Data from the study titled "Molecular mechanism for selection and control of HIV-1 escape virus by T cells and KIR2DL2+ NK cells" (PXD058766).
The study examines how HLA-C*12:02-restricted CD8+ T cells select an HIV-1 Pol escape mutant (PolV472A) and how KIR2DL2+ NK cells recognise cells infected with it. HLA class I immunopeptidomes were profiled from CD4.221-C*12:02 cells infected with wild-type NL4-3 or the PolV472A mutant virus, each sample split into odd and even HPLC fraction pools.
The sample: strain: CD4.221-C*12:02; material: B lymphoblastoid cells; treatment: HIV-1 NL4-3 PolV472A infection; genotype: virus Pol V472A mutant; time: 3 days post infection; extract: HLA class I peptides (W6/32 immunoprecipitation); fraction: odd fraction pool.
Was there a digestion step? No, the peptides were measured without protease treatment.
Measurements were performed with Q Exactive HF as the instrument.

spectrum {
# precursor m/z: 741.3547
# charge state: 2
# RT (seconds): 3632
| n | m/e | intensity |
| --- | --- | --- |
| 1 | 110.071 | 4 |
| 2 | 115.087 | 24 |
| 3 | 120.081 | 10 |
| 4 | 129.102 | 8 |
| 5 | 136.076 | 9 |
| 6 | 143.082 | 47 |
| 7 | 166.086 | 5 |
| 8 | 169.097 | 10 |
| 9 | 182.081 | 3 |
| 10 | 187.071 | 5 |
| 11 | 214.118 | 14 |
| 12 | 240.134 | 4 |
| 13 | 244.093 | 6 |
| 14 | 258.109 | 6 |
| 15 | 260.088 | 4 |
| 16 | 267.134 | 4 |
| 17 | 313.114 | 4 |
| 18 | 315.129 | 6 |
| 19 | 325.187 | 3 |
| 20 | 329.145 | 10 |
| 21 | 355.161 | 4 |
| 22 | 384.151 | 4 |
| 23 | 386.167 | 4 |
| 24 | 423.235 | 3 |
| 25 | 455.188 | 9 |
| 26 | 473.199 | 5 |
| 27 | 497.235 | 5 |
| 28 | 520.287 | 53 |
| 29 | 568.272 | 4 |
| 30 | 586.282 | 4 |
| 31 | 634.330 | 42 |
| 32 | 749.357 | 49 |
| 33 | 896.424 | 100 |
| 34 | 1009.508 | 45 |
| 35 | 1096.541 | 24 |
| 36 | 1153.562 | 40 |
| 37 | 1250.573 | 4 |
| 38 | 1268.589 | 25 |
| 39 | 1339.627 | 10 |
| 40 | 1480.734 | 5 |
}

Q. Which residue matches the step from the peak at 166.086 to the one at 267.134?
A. A residue mass of 101.048, that of threonine (T), matches the observed gap of 101.048.

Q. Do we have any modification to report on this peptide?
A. No reportable modification.

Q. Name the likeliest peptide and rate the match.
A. AAADGSLFDNPRTF [0.99]

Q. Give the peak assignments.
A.
* 115.087 = a2
* 120.081 = imm(F)
* 143.082 = b2
* 166.086 = y1
* 187.071 = AD internal
* 214.118 = b3
* 244.093 = ADG internal
* 258.109 = AAD internal
* 260.088 = DGS internal
* 267.134 = y2
* 315.129 = AADG internal
* 329.145 = b4
* 386.167 = b5
* 423.235 = y3
* 455.188 = b6-H2O
* 473.199 = b6
* 520.287 = y4
* 568.272 = b7-H2O
* 586.282 = b7
* 634.330 = y5
* 749.357 = y6
* 896.424 = y7
* 1009.508 = y8
* 1096.541 = y9
* 1153.562 = y10
* 1250.573 = y11-H2O
* 1268.589 = y11
* 1339.627 = y12

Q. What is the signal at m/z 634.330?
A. Ion y5 is the peak at m/z 634.330: the last 5 residues (NPRTF), charge 1+.